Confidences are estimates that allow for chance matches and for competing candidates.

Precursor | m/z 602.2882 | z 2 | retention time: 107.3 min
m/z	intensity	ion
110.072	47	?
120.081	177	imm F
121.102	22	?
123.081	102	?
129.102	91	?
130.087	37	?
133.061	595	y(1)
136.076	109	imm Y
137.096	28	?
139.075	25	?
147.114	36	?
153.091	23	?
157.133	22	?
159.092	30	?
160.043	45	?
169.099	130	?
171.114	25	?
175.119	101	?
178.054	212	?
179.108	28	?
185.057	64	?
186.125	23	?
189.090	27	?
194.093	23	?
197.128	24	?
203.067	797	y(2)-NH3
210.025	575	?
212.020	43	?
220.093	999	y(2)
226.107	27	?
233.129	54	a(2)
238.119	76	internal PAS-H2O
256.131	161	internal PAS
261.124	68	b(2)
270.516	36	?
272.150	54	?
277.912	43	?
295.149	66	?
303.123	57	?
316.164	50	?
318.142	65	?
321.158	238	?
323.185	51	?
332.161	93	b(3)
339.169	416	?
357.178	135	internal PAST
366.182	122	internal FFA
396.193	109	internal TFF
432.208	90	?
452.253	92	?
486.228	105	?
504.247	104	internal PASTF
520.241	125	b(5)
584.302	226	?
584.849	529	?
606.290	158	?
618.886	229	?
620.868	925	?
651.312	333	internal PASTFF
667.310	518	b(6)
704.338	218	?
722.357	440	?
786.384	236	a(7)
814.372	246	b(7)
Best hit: YPASTFFAVSN, high
Modified residues: none
Elemental formula: C57H78N12O17
Calculated mass: 1202.5608 Da
Precursor error: +0.9 ppm
Explained intensity: 46%
Cleavages seen: 7 of 10
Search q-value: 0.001
Species: Chlamydomonas reinhardtii
Precursor neutral mass: 1202.562 Da
Cleavage: one end was not made by the enzyme
Residues whose order the peaks leave open: Y1-P2, S4-T5, A8-V9

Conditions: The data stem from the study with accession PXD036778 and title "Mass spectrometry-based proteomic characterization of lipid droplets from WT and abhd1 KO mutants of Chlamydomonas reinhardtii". The specimen is from Chlamydomonas reinhardtii. enzyme=trypsin. Instrument: Q Exactive HF.